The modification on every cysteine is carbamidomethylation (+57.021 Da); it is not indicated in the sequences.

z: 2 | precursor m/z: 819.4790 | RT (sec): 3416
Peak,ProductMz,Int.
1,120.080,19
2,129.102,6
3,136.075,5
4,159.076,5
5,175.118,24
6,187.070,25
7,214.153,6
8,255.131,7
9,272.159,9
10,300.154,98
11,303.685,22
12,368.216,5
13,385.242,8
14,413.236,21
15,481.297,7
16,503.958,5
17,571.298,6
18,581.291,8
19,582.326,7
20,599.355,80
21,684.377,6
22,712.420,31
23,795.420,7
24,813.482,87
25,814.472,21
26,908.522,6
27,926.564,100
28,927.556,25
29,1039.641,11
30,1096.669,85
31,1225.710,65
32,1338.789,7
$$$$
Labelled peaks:
159.08  a2
175.12  y1
187.07  b2
272.16  a3
300.15  b3
385.24  a4
413.24  b4
581.29  b6-H2O
582.33  y5-NH3
599.36  y5
813.48  y7
926.56  y8
1039.64  y9
1096.67  y10
1225.71  y11
1338.79  y12
Leading candidate: DALLEGLLTIPVVER
Confidence in the match: 0.99
Modifications: none | Chemical formula: C74H128N18O23 | Monoisotopic mass: 1636.9400 Da | Mass error: +2.1 ppm | Backbone bonds with an ion: 9 of 14 | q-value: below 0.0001 | Residues the ladder does not order: D1-A2, T9-I10, P11-E14

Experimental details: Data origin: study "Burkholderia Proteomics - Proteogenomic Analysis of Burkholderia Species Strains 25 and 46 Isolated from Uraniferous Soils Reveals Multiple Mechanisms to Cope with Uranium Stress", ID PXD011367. The material is from Burkholderia sp. H5.7(2011). The sample: strain: SRS-46; genome: SAMN08567954; material: cells; treatment: uranyl nitrate; dose: 1000 µM uranium; time: 1 day; medium: 4 M medium with 0.04% yeast extract. Proteolysis: trypsin. MS instrument: Q Exactive.